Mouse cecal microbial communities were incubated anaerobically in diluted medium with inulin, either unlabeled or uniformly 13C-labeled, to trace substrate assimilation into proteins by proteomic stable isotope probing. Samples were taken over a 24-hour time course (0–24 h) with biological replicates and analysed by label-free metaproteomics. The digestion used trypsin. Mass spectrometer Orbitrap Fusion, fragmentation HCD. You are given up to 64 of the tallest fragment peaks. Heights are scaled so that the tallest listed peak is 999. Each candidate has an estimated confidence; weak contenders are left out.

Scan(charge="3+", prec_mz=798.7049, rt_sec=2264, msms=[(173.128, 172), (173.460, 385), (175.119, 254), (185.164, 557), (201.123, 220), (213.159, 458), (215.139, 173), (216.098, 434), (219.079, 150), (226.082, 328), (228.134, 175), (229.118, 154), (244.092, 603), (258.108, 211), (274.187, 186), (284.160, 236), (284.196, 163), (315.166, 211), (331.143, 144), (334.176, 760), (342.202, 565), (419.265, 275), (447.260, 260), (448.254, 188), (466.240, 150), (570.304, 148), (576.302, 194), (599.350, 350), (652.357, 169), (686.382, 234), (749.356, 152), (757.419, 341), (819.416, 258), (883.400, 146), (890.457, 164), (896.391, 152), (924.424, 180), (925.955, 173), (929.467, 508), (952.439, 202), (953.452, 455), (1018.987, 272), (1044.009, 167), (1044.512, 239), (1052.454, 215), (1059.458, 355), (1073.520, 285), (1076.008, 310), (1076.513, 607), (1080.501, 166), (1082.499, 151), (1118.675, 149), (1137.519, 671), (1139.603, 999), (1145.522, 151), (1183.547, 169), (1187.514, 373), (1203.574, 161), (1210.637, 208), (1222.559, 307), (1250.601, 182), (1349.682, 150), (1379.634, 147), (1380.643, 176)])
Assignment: NENGEDM(+15.99)LQHAPLGDASPVEVR [99%]
Chemical formula: C98H156N30O38S; Error: +0.5 ppm; Share of listed intensity explained: 38%; Residues whose order the peaks leave open: N1-E2, G4-E5, D6-H10, P12-L13, G14-D15, P18-E20
Annotation:
y(11) 1139.60
y(20)²⁺ 13C 1076.51
b(2) 244.09
y(9) 929.47
a(2) 216.10
y(5) 599.35
y(7) 757.42
b(2)-H2O 226.08
y(20)²⁺ 1076.01
y(19)²⁺ 1018.99
y(1) 175.12
y(20)-CH4SO²⁺ 13C 1044.51
int(SPV) 284.16
y(6) 686.38
b(20)-NH3²⁺ 1052.45
y(12) 1210.64
y(2) 274.19
y(17)²⁺ 925.96
y(20)-CH4SO²⁺ 1044.01
y(11)²⁺ 570.30